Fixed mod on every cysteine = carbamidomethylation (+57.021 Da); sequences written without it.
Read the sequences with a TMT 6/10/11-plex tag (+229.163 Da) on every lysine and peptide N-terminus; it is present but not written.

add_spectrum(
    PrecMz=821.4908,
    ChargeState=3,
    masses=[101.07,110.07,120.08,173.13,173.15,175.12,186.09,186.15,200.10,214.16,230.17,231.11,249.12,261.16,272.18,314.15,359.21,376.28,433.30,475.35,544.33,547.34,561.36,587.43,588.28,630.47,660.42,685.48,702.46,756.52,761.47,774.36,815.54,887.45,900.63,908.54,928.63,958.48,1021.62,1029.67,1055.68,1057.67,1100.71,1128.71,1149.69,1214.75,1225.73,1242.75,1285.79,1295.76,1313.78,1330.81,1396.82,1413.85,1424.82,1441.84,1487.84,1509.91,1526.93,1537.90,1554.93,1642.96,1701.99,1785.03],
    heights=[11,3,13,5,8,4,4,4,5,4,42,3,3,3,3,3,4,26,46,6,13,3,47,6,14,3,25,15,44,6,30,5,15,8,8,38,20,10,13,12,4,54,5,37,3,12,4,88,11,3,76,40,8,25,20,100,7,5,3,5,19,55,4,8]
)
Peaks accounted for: 376.28: y1 +K, 433.30: y2 +G, 561.36: y3 +Q, 660.42: y4 +V, 761.47: y5 +T, 908.54: y6 +F, 1021.62: y7 +I, 1149.69: y8 +Q, 587.43: b1 +K, 702.46: b2 +D, 815.54: b3 +L, 928.63: b4 +L, 1057.67: b5 +E, 1128.71: b6 +A, 1242.75: b7 +N, 1313.78: b8 +A, 1441.84: b9 +Q, 1554.93: b10 +I, 1701.99: b11 +F, 544.33: y3-17, 1225.73: b7-17, 1295.76: b8-18, 1424.82: b9-17, 1537.90: b10-17, 1785.03: b12-18, 900.63: a4, 1029.67: a5, 1100.71: a6, 1214.75: a7, 1285.79: a8, 1413.85: a9, 1526.93: a10, 186.09: internal-AN, 200.10: internal-AQ, 231.11: internal-FT-18, 249.12: internal-FT, 261.16: internal-IF, 314.15: internal-NAQ, 101.07: immonium Q, 120.08: immonium F, 230.17: cleaved tag
Likeliest peptide: KDLLEANAQIFTVQGK
Posterior probability: 0.99
Close rivals: -
PTMs: only the fixed ones
Precursor error: -0.3 ppm
Measured neutral mass: 2461.451 Da
Residues whose order the peaks leave open: none

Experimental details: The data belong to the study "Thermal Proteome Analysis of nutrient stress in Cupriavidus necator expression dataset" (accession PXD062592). Biological source: Cupriavidus necator H16. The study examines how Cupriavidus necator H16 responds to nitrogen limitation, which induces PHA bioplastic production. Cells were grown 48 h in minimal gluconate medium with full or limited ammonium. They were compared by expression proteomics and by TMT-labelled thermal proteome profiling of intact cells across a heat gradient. Sample conditions: strain: H16; material: cells. The proteins were cleaved with trypsin. The instrument in this experiment was Q Exactive. The peak lists were processed by MaxQuant, which moves fragments of known charge to their 1+ m/z.